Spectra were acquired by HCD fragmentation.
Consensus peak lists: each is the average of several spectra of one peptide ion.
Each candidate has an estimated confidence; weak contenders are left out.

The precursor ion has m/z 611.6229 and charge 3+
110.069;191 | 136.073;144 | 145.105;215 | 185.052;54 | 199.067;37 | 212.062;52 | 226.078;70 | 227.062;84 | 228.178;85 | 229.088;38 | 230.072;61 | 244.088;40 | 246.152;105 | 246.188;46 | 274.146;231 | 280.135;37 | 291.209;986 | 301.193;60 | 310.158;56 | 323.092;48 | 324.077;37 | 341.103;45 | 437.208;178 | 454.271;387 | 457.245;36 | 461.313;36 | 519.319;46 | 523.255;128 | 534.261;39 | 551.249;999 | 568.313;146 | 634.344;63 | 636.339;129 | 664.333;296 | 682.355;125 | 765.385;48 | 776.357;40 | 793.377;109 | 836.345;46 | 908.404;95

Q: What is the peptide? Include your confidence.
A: [+144.1021]-EYNIEDNENNYK[+144.1021]
Conf.: 99%
Next best: none found

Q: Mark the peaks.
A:
mz,ion
136.073,immonium Y
145.105,cleaved tag
226.078,internal-NE-H2O
229.088,internal-NN
230.072,internal-DN
244.088,internal-NE
246.152,a1
274.146,b1
291.209,y1
437.208,b2
454.271,y2
523.255,a3
551.249,b3
568.313,y3
636.339,a4
664.333,b4
682.355,y4
765.385,a5
776.357,b5-NH3
793.377,b5
908.404,b6

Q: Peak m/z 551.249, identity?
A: m/z: 551.249 | Ion: b3 | Description: the first 3 residues (EYN), charge 1+

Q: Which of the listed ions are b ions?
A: b1, b2, b3, b4, b5 and b6.